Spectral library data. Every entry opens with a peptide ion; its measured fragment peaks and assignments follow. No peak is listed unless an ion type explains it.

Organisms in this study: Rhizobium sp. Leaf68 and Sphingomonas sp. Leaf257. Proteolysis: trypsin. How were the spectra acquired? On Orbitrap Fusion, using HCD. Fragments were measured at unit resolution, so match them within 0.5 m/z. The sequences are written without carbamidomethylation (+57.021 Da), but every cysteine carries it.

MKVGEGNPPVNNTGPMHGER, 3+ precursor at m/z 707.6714
175.1 8 y1
260.2 13 b2
359.2 12 b3
361.2 13 y3
363.7 9 y6^2
392.2 8 y7^2
442.7 8 y8^2
498.1 9 y4
556.9 7 y10^2
654.8 9 y12^2
699.4 7 b7-NH3
702.0 19 p-H2O^3
703.5 100 y13^2
716.4 15 b7
717.3 6 b7 isotope
726.3 17 y6
783.4 31 y7
784.4 5 y7 isotope
882.1 18 y17^2
884.5 8 y8
931.6 19 y18^2
998.5 7 y9
1112.5 7 y10
Assignment confidence: 0.99

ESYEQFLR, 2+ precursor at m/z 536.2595
136.1 100 immonium Y
175.1 32 y1
189.1 8 a2
199.0 12 b2-H2O
217.1 7 b2
288.2 25 y2
362.1 7 b3-H2O
428.2 5 y6^2
435.3 52 y3
436.2 5 y3 isotope
491.1 9 b4-H2O
545.4 6 y4-H2O
546.3 16 y4-NH3
563.3 69 y4
564.3 12 y4 isotope
674.4 20 y5-H2O
692.4 53 y5
693.4 8 y5 isotope
766.4 3 b6-H2O
855.5 21 y6
856.5 4 y6 isotope
942.5 6 y7
Assignment confidence: 0.99

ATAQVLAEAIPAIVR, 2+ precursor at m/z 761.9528
173.0 22 b2
175.0 20 y1
226.1 22 b3-H2O
354.2 10 b4-H2O
372.2 31 b4
453.2 13 b5-H2O
471.3 30 b5
555.5 100 y5
556.4 47 y5 isotope
584.4 11 b6
668.5 38 y6
669.4 18 y6 isotope
739.6 55 y7
740.6 23 y7 isotope
868.6 65 y8
869.6 42 y8 isotope
939.6 75 y9
1052.6 61 y10
Assignment confidence: 0.99